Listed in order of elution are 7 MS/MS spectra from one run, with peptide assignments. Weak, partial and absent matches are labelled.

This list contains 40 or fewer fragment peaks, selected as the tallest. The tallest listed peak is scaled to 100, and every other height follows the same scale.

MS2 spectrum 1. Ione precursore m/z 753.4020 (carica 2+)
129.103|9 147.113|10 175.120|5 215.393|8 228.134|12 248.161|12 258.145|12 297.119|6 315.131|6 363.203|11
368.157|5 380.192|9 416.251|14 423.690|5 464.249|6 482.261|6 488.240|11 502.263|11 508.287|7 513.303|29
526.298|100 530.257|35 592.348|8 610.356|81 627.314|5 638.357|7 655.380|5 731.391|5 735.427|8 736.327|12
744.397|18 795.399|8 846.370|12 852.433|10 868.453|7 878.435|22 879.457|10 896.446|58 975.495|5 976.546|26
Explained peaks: no assignments
What it could be: unidentified

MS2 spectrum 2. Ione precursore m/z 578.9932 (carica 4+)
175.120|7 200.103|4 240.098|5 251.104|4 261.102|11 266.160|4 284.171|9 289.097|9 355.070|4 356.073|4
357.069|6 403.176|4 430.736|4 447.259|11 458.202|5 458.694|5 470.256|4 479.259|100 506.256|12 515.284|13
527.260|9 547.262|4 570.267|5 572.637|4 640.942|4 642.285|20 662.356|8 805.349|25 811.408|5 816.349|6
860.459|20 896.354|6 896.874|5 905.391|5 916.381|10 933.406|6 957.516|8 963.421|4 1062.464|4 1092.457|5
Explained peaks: 805.349 is y6, 642.285 is y5, 261.102 is a2, 916.381 is y7-17, 527.260 is y4, 289.097 is b2, 284.171 is y2, 933.406 is y7, 905.391 is y14(2+), 896.874 is y14-17(2+), 458.694 is y7-17(2+), 458.202 is y7-18(2+), 403.176 is y6(2+), 266.160 is y2-18, 1062.464 is y8
What it could be:
#1 NC[+71.0371]SQEERDAFEQYDNEHK (40%)
#2 other (60%)

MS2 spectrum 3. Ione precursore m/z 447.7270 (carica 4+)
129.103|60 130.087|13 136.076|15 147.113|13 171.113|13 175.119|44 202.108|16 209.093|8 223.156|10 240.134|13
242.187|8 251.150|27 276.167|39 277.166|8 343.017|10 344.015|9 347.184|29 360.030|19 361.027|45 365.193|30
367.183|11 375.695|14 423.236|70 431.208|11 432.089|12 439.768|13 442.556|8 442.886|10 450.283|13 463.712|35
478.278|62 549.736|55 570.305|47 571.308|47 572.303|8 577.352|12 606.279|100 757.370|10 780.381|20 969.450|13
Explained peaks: 606.279 is y9(2+), 478.278 is b4, 549.736 is y8(2+), 175.119 is y1, 463.712 is y6(2+), 365.193 is b3, 347.184 is b3-18, 251.150 is b2, 136.076 is imm Y, 171.113 is internal LG, 450.283 is a4, 577.352 is b5, 223.156 is a2
What it could be:
#1 HLNLVLGDC[+57.0215]EEYR[+14.0157]R (40%)
#2 HLNLVLGDC[+57.0215]E[+14.0157]EYRR (25%)
#3 HLNLVLGDC[+57.0215]EE[+14.0157]YRR (25%)
Organism: Ectocarpus siliculosus

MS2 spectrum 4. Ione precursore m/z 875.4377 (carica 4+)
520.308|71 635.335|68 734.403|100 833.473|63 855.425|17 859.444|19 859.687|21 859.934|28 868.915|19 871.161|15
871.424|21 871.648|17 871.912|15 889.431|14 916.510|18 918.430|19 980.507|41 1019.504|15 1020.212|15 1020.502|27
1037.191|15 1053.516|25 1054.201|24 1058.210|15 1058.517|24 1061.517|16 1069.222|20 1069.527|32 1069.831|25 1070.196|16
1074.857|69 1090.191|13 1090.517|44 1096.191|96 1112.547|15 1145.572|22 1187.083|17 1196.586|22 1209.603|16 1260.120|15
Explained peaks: 734.403 is y7, 1096.191 is y30(3+), 520.308 is y5, 635.335 is y6, 833.473 is y8, 1058.517 is b19-18(2+), 868.915 is y16(2+), 855.425 is b8-18, 1019.504 is y19(2+), 889.431 is b24(3+)
What it could be:
#1 VINDNFGIKEALM[+15.9949]TTVHAM[+31.9898]TATQMVVDGTSKK (15%)
#2 VINDNFGIKEALM[+31.9898]TTVHAMTATQM[+15.9949]VVDGTSKK (10%)
#3 VINDNFGIKEALMTTVHAM[+31.9898]TATQM[+15.9949]VVDGTSKK (10%)
#4 other (65%)

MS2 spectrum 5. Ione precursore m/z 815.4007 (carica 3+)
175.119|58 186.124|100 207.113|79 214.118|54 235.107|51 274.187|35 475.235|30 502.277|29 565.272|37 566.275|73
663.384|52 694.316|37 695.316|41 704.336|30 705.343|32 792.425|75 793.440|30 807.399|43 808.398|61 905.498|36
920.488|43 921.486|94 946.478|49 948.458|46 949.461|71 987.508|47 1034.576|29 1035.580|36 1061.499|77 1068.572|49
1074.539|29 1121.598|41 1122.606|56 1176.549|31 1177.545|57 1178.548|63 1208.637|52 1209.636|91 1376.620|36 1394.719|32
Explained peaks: 1061.499 is b9, 792.425 is y7, 663.384 is y6, 1068.572 is y9, 946.478 is b8, 905.498 is y8, 1376.620 is b11
What it could be:
#1 FTAQRENVDWEYLEGAW[+3.9949]VVK (35%)
#2 other (65%)

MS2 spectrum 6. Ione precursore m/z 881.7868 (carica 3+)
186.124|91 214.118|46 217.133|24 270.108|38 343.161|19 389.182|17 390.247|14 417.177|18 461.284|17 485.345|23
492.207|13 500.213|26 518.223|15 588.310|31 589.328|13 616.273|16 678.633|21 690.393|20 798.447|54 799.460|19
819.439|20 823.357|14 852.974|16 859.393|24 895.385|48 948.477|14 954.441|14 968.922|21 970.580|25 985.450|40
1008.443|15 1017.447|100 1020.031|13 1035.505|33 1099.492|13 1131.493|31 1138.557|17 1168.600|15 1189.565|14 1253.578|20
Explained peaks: 970.580 is y8, 485.345 is y4, 492.207 is b4, 1020.031 is y20(2+)
What it could be:
#1 FSQELADGANAGLNN[+0.9840]AVGWLEPIKK (20%)
#2 FSQELADGANAGLN[+0.9840]NAVGWLEPIKK (20%)
#3 FSQELADGAN[+0.9840]AGLNNAVGWLEPIKK (15%)
#4 other (45%)

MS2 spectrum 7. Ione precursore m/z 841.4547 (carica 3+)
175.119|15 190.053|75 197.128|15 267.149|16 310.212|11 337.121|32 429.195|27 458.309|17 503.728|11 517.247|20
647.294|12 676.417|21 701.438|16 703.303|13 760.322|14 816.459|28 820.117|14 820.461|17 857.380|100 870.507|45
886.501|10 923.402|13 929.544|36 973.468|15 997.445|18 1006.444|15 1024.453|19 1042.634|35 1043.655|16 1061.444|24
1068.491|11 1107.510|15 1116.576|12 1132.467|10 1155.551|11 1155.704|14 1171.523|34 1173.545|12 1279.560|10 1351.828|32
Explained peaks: 929.544 is y8, 1042.634 is y9, 1171.523 is b9, 1351.828 is y12, 816.459 is y7, 429.195 is b3, 676.417 is y12(2+), 1024.453 is b8, 458.309 is y4, 701.438 is y6, 175.119 is y1, 1006.444 is b8-18, 1155.704 is y10, 820.117 is precursor-64(3+), 923.402 is b7, 647.294 is b5, 503.728 is b8-18(2+), 310.212 is internal PVI
What it could be:
#1 [+27.9949]-RM[+15.9949]PAFFETFPVILIDKDGIIR (65%)
#2 [+27.9949]-RMP[+15.9949]AFFETFPVILIDKDGIIR (5%)
#3 other (30%)

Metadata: Biological source: Ectocarpus siliculosus. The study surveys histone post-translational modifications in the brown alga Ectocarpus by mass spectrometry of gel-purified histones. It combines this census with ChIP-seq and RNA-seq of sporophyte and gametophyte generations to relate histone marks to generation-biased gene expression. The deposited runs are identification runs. The sample: strain: Ec32; material: histones from isolated nuclei; extract: acid-extracted histones, SDS-PAGE gel band, protease digest. Proteolysis was carried out with trypsin. Note that the data were acquired on Q Exactive HF-X with HCD fragmentation.